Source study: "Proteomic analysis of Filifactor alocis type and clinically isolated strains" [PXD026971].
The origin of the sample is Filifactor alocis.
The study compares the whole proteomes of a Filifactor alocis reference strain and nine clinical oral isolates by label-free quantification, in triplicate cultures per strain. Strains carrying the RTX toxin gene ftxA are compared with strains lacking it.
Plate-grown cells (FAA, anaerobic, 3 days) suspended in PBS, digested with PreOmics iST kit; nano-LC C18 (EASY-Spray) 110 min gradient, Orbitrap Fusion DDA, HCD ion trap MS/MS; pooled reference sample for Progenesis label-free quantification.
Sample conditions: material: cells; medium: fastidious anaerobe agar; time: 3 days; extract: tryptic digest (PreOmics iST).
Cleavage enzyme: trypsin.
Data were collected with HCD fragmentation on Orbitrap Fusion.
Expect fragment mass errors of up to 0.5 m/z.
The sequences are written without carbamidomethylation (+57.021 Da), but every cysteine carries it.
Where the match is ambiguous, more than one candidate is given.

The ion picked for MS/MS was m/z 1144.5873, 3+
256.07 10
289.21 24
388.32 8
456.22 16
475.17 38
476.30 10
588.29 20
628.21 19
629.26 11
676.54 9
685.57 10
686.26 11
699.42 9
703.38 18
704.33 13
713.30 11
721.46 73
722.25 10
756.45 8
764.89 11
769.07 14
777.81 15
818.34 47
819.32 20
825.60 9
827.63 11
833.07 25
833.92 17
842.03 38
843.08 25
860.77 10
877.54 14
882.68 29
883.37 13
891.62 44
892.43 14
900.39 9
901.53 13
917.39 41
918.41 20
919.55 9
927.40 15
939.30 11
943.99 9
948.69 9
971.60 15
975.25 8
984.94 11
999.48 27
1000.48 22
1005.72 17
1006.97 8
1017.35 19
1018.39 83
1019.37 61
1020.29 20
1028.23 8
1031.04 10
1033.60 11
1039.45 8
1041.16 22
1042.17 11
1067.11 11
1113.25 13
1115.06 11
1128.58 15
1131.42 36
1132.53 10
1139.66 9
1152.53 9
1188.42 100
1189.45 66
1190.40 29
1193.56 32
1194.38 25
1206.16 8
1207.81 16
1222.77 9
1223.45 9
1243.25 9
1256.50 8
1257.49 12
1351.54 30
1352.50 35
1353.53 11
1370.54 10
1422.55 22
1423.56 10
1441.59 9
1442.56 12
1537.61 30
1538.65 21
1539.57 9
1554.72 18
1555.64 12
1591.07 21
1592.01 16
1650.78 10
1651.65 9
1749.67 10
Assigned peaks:
mz,ion
289.21,y2
475.17,y4
588.29,y5
703.38,y6
818.34,y7
917.39,y8
1018.39,y9
1131.42,y10
1188.42,y11
1351.54,y12
1537.61,y14
1650.78,y15
1749.67,y16
1152.53,y21^2
256.07,b2
456.22,b4
628.21,b6
699.42,b7
756.45,b8
900.39,b10
999.48,b11
1128.58,b12
1256.50,b13
1370.54,b14
1441.59,b15
721.46,b15^2
1554.72,b16
777.81,b16^2
842.03,b17^2
891.62,b18^2
1005.72,b20^2
1041.16,b21^2
1352.50,b14-H2O
686.26,y6-NH3 or b14^2
1422.55,y13 or b28^2
476.30,y4+i
819.32,y7+i
918.41,y8+i
1000.48,b11+i
1019.37,y9+i
1132.53,y10+i
1189.45,y11+i
1353.53,b14-H2O+i
1538.65,y14+i
1555.64,b16+i
1651.65,y15+i
Candidate: RVSIGDAGSGVEQNALQVLDAYGLTVDDISVNR [99%]
Modifications: none
Chemical formula: C145H239N43O53
Calculated monoisotopic mass: 3430.7328 Da
Share of listed intensity explained: 62%
From protein: TRAP transporter solute receptor, TAXI family (HMPREF0389_00704, D6GPT1)
Protein positions: 160-192
Taxon: Filifactor alocis
Neutral mass: 3430.740 Da